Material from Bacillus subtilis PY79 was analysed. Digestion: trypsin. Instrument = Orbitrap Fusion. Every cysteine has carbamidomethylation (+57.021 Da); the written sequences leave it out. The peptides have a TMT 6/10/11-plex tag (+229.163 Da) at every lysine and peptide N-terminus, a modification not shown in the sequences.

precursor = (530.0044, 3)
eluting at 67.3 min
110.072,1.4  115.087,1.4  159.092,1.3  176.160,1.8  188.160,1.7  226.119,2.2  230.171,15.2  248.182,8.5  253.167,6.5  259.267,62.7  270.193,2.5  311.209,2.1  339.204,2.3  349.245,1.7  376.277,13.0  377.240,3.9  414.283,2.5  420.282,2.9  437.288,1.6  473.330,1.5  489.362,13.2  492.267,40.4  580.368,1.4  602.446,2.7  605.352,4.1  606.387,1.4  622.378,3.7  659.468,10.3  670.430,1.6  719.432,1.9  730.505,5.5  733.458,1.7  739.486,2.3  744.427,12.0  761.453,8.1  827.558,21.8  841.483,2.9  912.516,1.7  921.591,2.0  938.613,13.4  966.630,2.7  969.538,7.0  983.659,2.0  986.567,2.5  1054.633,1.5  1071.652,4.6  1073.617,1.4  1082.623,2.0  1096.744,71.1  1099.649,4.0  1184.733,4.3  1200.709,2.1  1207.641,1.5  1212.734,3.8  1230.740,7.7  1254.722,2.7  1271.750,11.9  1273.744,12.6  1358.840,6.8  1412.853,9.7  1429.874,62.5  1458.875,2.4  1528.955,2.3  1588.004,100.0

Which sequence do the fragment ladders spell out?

Precursor record: m/z 530.0044 | charge 3+ | neutral mass 1586.991 Da.

With water plus a proton (19.018) as the starting point, the y ladder from the C-terminus reads:
y1 376.277: +357.259 = K(+229.16)
y2 489.362: +113.085 = L/I
y3 602.446: +113.084 = L/I
y4 659.468: +57.022 = G
y5 730.505: +71.037 = A
y6 827.558: +97.053 = P
y7 983.659: +156.101 = R
y8 1096.744: +113.085 = L/I
Gap from the last y ion to MH+: 491.25 = a gap (could be D + F, or M + M, after taking off the terminal +229.16, in either order)

b series, N-terminal residue first, counted from a proton (1.007):
b1 377.240: +376.233 = F with the terminal +229.16
b2 492.267: +115.027 = D
b3 605.352: +113.085 = L/I
b4 761.453: +156.101 = R
b(n) 986.567: +225.114 = a gap (could be P + Q, in either order)
b(n) 1099.649: +113.082 = L/I
b(n) 1212.734: +113.085 = L/I
From the last b ion up to MH+ less water: 357.25 = K(+229.16)

The peptide that matches is FDLRPAGIIK, with a calculated mass of 1586.991 Da. The steps do not tell L from I, so the letters chosen there are not shown by the ladders.

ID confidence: 99%
Fragment matches: 376.277: y(1) | 489.362: y(2) | 602.446: y(3) | 659.468: y(4) | 730.505: y(5) | 827.558: y(6) | 414.283: y(6)²⁺ | 983.659: y(7) | 1096.744: y(8) | 606.387: y(9)²⁺ | 377.240: b(1) | 492.267: b(2) | 605.352: b(3) | 761.453: b(4) | 986.567: b(7) | 1099.649: b(8) | 1212.734: b(9) | 966.630: y(7)-NH3 | 744.427: b(4)-NH3 | 841.483: b(5)-NH3 | 912.516: b(6)-NH3 | 969.538: b(7)-NH3 | 1082.623: b(8)-NH3 | 349.245: a(1) | 733.458: a(4) | 1071.652: a(8) | 1184.733: a(9) | 1588.004: p | 226.119: internal PAG | 339.204: internal PAGI | 230.171: intact tag